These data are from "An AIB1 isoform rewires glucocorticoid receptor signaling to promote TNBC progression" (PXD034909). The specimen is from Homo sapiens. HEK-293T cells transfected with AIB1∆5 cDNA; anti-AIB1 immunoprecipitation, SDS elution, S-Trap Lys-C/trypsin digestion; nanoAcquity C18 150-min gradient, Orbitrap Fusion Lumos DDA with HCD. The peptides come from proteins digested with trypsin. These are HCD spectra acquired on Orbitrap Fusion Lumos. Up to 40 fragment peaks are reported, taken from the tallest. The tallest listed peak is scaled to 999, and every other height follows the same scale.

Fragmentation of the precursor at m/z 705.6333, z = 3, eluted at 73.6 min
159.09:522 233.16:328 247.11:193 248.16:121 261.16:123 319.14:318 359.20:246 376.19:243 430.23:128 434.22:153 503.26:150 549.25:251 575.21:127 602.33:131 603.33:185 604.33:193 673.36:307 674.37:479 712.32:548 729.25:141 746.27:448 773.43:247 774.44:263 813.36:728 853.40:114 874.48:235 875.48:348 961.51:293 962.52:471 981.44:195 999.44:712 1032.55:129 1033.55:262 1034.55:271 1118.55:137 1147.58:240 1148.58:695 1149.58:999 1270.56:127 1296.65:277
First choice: (pyro)-QYANDNGVDGVWTYDDATK
Probability correct: 99%
Other contenders: none in contention
PTMs: cyclisation to pyroglutamate on the N-terminus
Mass error: -4.0 ppm
Intensity explained: 35%
Cleavages seen: 9 of 18
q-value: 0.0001
Protein match: Immunoglobulin G-binding protein G (spg, P06654)
Neutral mass: 2113.878 Da
Fragment annotation: [(248.16, "y2"), (434.22, "y4"), (549.25, "y5"), (712.32, "y6"), (813.36, "y7"), (999.44, "y8"), (1270.56, "y11"), (575.21, "b5"), (746.27, "b7"), (981.44, "y8-H2O"), (729.25, "b7-NH3"), (247.11, "a2"), (159.09, "imm. W")]